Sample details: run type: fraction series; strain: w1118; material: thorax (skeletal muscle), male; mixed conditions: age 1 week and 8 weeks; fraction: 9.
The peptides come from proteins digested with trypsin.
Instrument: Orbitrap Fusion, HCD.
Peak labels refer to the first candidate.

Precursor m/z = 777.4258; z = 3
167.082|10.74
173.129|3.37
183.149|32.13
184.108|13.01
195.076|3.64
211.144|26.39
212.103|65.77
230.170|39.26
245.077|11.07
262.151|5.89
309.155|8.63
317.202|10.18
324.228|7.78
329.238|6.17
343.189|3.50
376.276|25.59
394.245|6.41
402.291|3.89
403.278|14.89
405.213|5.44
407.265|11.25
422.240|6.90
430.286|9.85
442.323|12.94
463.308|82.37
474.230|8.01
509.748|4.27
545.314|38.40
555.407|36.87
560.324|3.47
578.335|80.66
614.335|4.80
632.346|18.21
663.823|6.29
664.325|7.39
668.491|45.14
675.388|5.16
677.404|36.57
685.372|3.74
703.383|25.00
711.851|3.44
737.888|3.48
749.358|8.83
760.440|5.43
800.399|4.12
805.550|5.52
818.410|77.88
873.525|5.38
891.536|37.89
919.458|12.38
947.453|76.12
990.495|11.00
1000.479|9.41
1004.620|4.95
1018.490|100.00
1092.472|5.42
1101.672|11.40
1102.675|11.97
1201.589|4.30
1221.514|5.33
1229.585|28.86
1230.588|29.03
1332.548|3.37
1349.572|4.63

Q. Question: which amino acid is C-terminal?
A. That is lysine (K).

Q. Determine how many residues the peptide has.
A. 18 amino acid residues.

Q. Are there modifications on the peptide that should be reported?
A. Yes, specifically a TMT 6/10/11-plex tag on the N-terminus and a TMT 6/10/11-plex tag on K18.

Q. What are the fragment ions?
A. internal PL-CO at 183.149; internal PN-CO at 184.108; internal PL at 211.144; internal PN at 212.103; intact tag at 230.170; internal DE at 245.077; internal PNP at 309.155; b1 at 317.202; internal PLL at 324.228; y1 at 376.276; a2 at 402.291; internal PNPL at 422.240; b2 at 430.286; y2 at 463.308; b3 at 545.314; y3-H2O at 560.324; y3 at 578.335; b4-H2O at 614.335; b4 at 632.346; a5 at 675.388; y4 at 677.404; b5-H2O at 685.372; b5 at 703.383; y5-H2O at 760.440; b6-H2O at 800.399; b6 at 818.410; y6-H2O at 873.525; y6 at 891.536; a7 at 919.458; b7 at 947.453; a8 at 990.495; b8-H2O at 1000.479; y7 at 1004.620; b8 at 1018.490; y8 at 1101.672; y8 isotope at 1102.675; a10 at 1201.589; b10 at 1229.585; b10 isotope at 1230.588

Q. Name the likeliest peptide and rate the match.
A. [TMT6plex]-SIDSADEAPNPLLTVDSK[TMT6plex], 0.90

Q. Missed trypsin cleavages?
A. No.

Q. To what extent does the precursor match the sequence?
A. The calculated m/z is 777.4212, so the error is +5.9 ppm.